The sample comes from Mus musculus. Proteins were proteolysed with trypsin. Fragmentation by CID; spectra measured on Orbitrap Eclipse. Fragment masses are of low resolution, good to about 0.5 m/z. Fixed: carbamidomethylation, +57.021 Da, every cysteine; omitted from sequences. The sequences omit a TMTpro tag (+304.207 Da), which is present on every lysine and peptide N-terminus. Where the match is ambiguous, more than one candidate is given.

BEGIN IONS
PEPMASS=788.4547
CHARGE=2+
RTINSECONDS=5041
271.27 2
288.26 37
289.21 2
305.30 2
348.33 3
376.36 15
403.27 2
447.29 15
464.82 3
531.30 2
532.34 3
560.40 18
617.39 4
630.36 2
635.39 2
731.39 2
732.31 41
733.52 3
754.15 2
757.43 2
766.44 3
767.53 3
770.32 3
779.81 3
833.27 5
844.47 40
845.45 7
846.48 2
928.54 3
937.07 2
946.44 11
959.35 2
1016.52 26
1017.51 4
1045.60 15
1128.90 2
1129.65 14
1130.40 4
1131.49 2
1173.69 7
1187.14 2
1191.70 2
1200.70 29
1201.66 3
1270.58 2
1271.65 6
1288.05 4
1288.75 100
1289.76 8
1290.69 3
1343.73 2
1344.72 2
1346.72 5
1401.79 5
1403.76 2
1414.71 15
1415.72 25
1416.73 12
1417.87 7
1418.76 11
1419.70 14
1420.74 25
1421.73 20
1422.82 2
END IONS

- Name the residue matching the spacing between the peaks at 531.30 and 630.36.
  They sit 99.06 apart, and that matches valine (V) (residue mass 99.07).

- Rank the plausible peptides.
  1. AAIGDTLVQDIR	0.99

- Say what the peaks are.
  271.27 is y2-NH3 | 288.26 is y2 | 348.33 is a1 | 376.36 is b1 | 403.27 is y3 | 447.29 is b2 | 531.30 is y4 | 532.34 is a3 | 560.40 is b3 | 617.39 is b4 | 630.36 is y5 | 732.31 is b5 | 844.47 is y7 | 845.45 is y7 iso1 | 928.54 is b7-H2O | 946.44 is b7 | 1016.52 is y9 | 1017.51 is y9 iso1 | 1045.60 is b8 | 1129.65 is y10 | 1173.69 is b9 | 1200.70 is y11 | 1201.66 is y11 iso1 | 1271.65 is b10-NH3 | 1288.75 is b10 | 1289.76 is b10 iso1 | 1401.79 is b11

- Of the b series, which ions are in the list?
  b1, b2, b3, b4, b5, b7, b8, b9, b10 and b11.

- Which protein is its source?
  Phenazine biosynthesis-like domain-containing protein 1 (Pbld1, Q9DCG6), residues 142 to 153; the same sequence is also encoded elsewhere (other genes: 1).

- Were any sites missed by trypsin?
  No missed sites.